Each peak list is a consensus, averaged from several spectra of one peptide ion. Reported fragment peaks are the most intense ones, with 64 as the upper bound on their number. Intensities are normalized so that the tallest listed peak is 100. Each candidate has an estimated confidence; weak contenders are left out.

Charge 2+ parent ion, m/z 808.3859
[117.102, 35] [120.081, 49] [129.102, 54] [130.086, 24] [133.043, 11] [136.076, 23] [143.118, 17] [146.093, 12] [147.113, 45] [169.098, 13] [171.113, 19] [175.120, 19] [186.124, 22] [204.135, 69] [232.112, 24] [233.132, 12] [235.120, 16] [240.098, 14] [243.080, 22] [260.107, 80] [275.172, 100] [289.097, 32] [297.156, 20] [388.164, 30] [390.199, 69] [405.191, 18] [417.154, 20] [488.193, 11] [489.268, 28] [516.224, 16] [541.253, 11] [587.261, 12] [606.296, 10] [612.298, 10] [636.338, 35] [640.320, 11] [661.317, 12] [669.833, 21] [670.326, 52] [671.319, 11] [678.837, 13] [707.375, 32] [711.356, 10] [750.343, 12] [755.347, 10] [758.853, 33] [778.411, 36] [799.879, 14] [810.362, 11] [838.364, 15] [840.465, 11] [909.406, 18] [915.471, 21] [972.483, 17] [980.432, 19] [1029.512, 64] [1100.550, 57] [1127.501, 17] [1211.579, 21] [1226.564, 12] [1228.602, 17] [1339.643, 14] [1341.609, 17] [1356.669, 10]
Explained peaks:
120.081	F immonium
129.102	y1-18
130.086	y1-17
133.043	C(cam) immonium
147.113	y1
186.124	y2-18
204.135	y2
232.112	a2
260.107	b2
275.172	y3
289.097	int. C[Carbamidomethyl]Q
388.164	b3
390.199	y4
417.154	int. C[Carbamidomethyl]QQ
488.193	int. C[Carbamidomethyl]QQA
489.268	y5
516.224	b4
587.261	b5
606.296	y13-17(2+)
636.338	y6
669.833	y14-18(2+)
670.326	y14-17(2+)
678.837	y14(2+)
707.375	y7
750.343	y15-17(2+)
758.853	y15(2+)
778.411	y8
799.879	precursor-17(2+)
810.362	a8
838.364	b8
909.406	b9
915.471	y9
972.483	y10
980.432	b10
1029.512	y11
1100.550	y12
1127.501	b11
1211.579	y13-17
1228.602	y13
1339.643	y14-17
1341.609	b13
1356.669	y14
ID: VC[Carbamidomethyl]QQAGGHAAFVDAGK (99%)
Molecular formula: C68H106N22O22S
Theoretical neutral mass: 1614.7573 Da
Explained intensity: 79%
Order not shown by the fragments: none

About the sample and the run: The biological source of the sample is Escherichia coli. The spectra were recorded with HCD fragmentation.